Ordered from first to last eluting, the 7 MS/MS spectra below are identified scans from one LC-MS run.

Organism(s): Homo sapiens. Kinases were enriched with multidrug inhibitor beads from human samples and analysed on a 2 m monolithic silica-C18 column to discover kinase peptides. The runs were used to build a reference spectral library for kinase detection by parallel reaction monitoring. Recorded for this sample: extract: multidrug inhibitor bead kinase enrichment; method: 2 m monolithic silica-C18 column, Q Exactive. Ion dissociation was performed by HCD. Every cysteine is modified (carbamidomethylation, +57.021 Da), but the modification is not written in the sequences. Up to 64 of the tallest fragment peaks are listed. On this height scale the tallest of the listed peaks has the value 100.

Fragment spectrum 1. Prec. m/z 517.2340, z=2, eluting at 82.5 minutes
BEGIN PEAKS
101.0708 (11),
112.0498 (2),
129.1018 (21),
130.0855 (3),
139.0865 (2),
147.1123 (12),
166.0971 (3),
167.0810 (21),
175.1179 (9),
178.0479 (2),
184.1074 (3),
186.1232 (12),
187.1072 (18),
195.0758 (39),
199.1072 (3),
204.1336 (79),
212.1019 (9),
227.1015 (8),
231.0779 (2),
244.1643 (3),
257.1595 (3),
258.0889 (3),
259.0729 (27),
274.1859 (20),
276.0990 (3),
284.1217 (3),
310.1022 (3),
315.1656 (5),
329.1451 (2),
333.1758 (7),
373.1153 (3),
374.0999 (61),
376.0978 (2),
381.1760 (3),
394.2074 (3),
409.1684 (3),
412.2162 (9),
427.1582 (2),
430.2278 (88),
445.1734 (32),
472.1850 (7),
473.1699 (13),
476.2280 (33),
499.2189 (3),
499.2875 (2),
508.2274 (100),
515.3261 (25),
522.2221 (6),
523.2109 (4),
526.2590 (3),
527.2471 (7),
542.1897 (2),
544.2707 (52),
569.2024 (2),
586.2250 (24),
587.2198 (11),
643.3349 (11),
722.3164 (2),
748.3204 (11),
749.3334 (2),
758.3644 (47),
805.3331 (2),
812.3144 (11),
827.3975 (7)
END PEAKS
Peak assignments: a1+ 101.0708 | y1-H2O+ 129.1018 | y1-NH3+ 130.0855 | y1+ 147.1123 | y2-H2O+ 186.1232 | y2-NH3+ 187.1072 | int PE-CO 199.1072 | y2+ 204.1336 | b2-CH4SO+ 212.1019 | int PE 227.1015 | b2-H2O+ 258.0889 | b2-NH3+ 259.0729 | b2+ 276.0990 | int PEG 284.1217 | y3-H2O+ 315.1656 | int DVN 329.1451 | y3+ 333.1758 | b3-H2O+ 373.1153 | b3-NH3+ 374.0999 | y4-H2O+ 412.2162 | y4+ 430.2278 | b4-H2O+ 472.1850 | b4-NH3+ 473.1699 | precursor-H2O++ 508.2274 | y5-H2O+ 526.2590 | y5-NH3+ 527.2471 | y5+ 544.2707 | b5-H2O+ 586.2250 | y6+ 643.3349 | y7+ 758.3644 | b7-H2O+ 812.3144
Proposed sequence: QM(+15.99)DVNPEGK (0.99)

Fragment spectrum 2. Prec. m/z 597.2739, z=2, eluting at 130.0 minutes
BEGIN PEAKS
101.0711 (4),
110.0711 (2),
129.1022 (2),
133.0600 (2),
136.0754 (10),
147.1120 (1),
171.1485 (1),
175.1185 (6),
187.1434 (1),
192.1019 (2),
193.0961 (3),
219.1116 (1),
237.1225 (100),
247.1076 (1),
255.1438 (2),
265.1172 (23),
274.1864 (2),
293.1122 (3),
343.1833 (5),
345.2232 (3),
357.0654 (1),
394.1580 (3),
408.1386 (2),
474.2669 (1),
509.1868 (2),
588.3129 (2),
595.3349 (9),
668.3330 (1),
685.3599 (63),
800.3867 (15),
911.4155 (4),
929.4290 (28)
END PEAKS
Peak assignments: immonium Y 136.0754 | y1+ 175.1185 | a2+ 237.1225 | b2-H2O+ 247.1076 | b2+ 265.1172 | y2+ 274.1864 | int YE 293.1122 | y6++ 343.1833 | y3+ 345.2232 | b3+ 394.1580 | int YED 408.1386 | y4+ 474.2669 | b4+ 509.1868 | y5+ 588.3129 | y6-NH3+ 668.3330 | y6+ 685.3599 | y7+ 800.3867 | y8-H2O+ 911.4155 | y8+ 929.4290
Proposed sequence: TYEDPNQ(+0.98)AVR (0.95)

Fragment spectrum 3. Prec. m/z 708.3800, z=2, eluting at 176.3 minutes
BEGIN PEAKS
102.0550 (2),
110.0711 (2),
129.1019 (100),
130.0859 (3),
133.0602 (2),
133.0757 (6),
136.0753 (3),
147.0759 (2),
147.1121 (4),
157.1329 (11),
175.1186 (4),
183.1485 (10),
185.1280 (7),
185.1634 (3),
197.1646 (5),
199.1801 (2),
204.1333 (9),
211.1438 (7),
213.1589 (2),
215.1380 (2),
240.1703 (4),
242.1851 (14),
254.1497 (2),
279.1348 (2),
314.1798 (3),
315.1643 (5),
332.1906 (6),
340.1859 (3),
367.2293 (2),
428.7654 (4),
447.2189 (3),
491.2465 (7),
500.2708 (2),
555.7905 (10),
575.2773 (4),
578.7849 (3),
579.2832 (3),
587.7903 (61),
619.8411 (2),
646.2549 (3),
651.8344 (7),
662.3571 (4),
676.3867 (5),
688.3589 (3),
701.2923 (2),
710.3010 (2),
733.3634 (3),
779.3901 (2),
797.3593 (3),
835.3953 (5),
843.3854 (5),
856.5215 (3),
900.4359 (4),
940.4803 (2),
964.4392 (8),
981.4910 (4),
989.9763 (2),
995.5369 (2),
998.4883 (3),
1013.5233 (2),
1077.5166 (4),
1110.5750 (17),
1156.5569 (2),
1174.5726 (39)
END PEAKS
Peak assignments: immonium E 102.0550 | y1-H2O+ 129.1019 | y1-NH3+ 130.0859 | y1+ 147.1121 | y2+ 204.1333 | b2+ 242.1851 | y3-H2O+ 314.1798 | y3-NH3+ 315.1643 | y3+ 332.1906 | int PLE 340.1859 | y4+ 447.2189 | y10-CH4SO++ 555.7905 | y5+ 575.2773 | y10-H2O++ 578.7849 | y10-H2O++ isotope 579.2832 | y10++ 587.7903 | y11-CH4SO++ 619.8411 | y11++ 651.8344 | y6+ 688.3589 | y7+ 835.3953 | y8-CH4SO+ 900.4359 | y8+ 964.4392 | y9-CH4SO+ 1013.5233 | y9+ 1077.5166 | y10-CH4SO+ 1110.5750 | y10-H2O+ 1156.5569 | y10+ 1174.5726
Proposed sequence: IKPLEM(+15.99)LQDQGK (0.99)

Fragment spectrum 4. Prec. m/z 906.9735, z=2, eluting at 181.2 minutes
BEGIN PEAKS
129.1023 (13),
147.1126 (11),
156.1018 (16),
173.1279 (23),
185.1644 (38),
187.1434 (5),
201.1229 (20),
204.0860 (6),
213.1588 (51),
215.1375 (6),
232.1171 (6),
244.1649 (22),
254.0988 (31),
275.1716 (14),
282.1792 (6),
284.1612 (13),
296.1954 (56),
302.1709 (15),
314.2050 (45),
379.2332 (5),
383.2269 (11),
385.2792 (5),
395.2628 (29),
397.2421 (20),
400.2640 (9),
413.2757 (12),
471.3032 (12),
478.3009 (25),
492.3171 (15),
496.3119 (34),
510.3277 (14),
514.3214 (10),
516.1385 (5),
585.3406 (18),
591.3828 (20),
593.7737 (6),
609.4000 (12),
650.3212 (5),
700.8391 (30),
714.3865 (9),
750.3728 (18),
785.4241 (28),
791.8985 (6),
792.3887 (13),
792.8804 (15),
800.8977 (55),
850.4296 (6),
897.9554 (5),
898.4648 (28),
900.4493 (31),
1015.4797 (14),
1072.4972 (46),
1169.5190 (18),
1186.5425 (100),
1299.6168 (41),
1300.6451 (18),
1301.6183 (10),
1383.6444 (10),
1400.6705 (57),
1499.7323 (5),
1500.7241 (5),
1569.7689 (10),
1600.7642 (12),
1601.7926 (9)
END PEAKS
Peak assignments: y1-H2O+ 129.1023 | y1+ 147.1126 | int VT-CO 173.1279 | a2+ 185.1644 | int TI-CO 187.1434 | int VT 201.1229 | b2+ 213.1588 | int TI 215.1375 | y2+ 244.1649 | int TVT-H2O 284.1612 | b3-H2O+ 296.1954 | int TVT 302.1709 | b3+ 314.2050 | a4+ 385.2792 | b4-H2O+ 395.2628 | y3+ 400.2640 | b4+ 413.2757 | y4+ 471.3032 | b5-H2O+ 496.3119 | b5+ 514.3214 | y5+ 585.3406 | y11++ 593.7737 | b6-H2O+ 609.4000 | y12++ 650.3212 | y13++ 700.8391 | y6+ 714.3865 | y14++ 750.3728 | y7+ 785.4241 | y15-H2O++ 791.8985 | y15-NH3++ 792.3887 | y15++ 800.8977 | y16++ 850.4296 | precursor-H2O++ 897.9554 | precursor-NH3++ 898.4648 | y8+ 900.4493 | y9+ 1015.4797 | y10+ 1072.4972 | y11-NH3+ 1169.5190 | y11+ 1186.5425 | y12+ 1299.6168 | y13-NH3+ 1383.6444 | y13+ 1400.6705 | y14+ 1499.7323 | y14+ isotope 1500.7241 | b15+ 1569.7689
Proposed sequence: IVTVTINGDDAENARPK (0.99)

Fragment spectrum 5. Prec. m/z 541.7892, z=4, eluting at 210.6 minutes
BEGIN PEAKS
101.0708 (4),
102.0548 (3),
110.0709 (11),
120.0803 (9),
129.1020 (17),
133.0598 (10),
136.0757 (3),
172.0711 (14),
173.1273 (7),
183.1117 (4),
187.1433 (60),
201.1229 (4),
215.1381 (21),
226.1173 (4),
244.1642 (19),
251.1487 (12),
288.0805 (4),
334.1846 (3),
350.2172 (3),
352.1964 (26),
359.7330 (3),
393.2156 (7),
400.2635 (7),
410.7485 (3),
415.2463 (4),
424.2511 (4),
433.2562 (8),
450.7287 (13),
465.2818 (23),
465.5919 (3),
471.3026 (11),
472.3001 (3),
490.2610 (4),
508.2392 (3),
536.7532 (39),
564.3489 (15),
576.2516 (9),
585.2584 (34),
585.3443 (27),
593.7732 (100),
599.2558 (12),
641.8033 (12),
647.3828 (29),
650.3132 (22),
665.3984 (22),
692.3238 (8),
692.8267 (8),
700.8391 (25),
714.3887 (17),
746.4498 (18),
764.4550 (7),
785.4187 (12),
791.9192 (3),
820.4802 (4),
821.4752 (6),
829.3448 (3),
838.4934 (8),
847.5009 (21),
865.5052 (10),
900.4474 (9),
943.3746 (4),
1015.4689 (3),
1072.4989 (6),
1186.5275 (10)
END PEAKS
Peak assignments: immonium E 102.0548 | immonium H 110.0709 | y1-H2O+ 129.1020 | int NG 172.0711 | int VT-CO 173.1273 | int VT-H2O 183.1117 | a2+ 187.1433 | int VT 201.1229 | b2+ 215.1381 | y2+ 244.1642 | int IH 251.1487 | int GDD 288.0805 | b3-H2O+ 334.1846 | int HIV 350.2172 | b3+ 352.1964 | y7++ 393.2156 | y3+ 400.2635 | b8-H2O++ 424.2511 | b8++ 433.2562 | y8++ 450.7287 | b4+ 465.2818 | y4+ 471.3026 | y9++ 508.2392 | y10++ 536.7532 | b5+ 564.3489 | y11-NH3++ 585.2584 | y5+ 585.3443 | y11++ 593.7732 | y12-NH3++ 641.8033 | b6-H2O+ 647.3828 | y12++ 650.3132 | b6+ 665.3984 | y13-NH3++ 692.3238 | y13-NH3++ isotope 692.8267 | y13++ 700.8391 | y6+ 714.3887 | b7-H2O+ 746.4498 | b7+ 764.4550 | y7+ 785.4187 | b8-H2O+ 847.5009 | b8+ 865.5052 | y8+ 900.4474 | y9+ 1015.4689 | y10+ 1072.4989 | y11+ 1186.5275
Proposed sequence: TIHIVTVTINGDDAENARPK (0.99)

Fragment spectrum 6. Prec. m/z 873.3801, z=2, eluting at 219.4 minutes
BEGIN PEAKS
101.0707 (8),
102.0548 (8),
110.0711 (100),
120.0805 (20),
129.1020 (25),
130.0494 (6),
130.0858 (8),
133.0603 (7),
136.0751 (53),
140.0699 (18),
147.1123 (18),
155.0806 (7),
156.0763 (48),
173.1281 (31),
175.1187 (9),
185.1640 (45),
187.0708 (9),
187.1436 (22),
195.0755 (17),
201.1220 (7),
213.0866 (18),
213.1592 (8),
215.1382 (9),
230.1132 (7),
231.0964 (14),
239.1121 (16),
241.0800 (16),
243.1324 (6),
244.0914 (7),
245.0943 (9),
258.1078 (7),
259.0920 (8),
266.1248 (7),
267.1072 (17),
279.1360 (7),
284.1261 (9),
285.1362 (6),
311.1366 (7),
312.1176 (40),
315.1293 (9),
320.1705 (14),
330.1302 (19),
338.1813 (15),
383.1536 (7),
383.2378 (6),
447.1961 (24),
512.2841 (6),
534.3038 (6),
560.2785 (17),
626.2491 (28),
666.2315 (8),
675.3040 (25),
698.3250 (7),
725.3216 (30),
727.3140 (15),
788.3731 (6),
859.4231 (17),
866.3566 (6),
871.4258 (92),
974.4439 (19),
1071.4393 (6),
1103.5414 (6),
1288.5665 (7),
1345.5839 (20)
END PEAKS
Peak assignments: immonium Q 101.0707 | a1+ 102.0548 | immonium H 110.0711 | immonium Y 136.0751 | y1+ 156.0763 | int GE 187.0708 | int EQ-CO 230.1132 | a2+ 231.0964 | b2-H2O+ 241.0800 | int QD 244.0914 | int EQ 258.1078 | b2+ 259.0920 | y2-H2O+ 266.1248 | y2-NH3+ 267.1072 | b3-H2O+ 312.1176 | int GEQ 315.1293 | b3+ 330.1302 | b4-H2O+ 383.1536 | y3+ 447.1961 | y4+ 560.2785 | b7-H2O+ 626.2491 | y5+ 675.3040 | y6+ 788.3731 | y7+ 859.4231 | y8+ 974.4439 | b11+ 1071.4393 | y11+ 1288.5665 | y12+ 1345.5839
Proposed sequence: EEAAGGEQDALDLYQH (0.99)

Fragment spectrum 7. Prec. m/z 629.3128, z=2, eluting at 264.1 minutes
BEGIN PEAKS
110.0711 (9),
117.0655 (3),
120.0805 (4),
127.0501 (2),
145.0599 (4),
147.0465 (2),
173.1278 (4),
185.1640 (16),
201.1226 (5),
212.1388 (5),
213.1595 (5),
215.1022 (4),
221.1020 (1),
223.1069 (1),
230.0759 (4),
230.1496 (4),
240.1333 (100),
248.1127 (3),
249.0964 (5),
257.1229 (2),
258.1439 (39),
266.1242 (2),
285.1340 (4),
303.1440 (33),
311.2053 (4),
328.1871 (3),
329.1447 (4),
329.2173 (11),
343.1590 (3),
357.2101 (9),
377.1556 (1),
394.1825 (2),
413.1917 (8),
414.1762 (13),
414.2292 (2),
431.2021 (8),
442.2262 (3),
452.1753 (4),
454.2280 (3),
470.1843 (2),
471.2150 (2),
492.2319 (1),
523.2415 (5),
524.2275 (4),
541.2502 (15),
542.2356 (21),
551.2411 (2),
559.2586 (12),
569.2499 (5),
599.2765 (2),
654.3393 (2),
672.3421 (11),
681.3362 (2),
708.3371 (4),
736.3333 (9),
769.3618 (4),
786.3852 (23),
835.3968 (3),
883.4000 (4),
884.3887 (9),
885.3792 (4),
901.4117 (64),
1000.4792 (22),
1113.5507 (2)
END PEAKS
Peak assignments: immonium H 110.0711 | a2+ 117.0655 | immonium F 120.0805 | b2-H2O+ 127.0501 | b2+ 145.0599 | int SL-CO 173.1278 | int LV-CO 185.1640 | int SL 201.1226 | int LV 213.1595 | int VD 215.1022 | int DN 230.0759 | a3+ 230.1496 | b3-H2O+ 240.1333 | int QQ 257.1229 | b3+ 258.1439 | int QH 266.1242 | y2-H2O+ 285.1340 | y2+ 303.1440 | int LVD 328.1871 | int VDN 329.1447 | a4+ 329.2173 | int DNI 343.1590 | b4+ 357.2101 | int QQH 394.1825 | y3-H2O+ 413.1917 | y3-NH3+ 414.1762 | y3+ 431.2021 | int LVDN 442.2262 | b5-H2O+ 454.2280 | int DNIQ 471.2150 | y8-NH3++ 492.2319 | y4-H2O+ 541.2502 | y4-NH3+ 542.2356 | y4+ 559.2586 | b6-NH3+ 569.2499 | y5+ 672.3421 | y6-NH3+ 769.3618 | y6+ 786.3852 | y7-H2O+ 883.4000 | y7-NH3+ 884.3887 | y7+ 901.4117 | y8+ 1000.4792
Proposed sequence: GSLVDNIQQHF (0.99)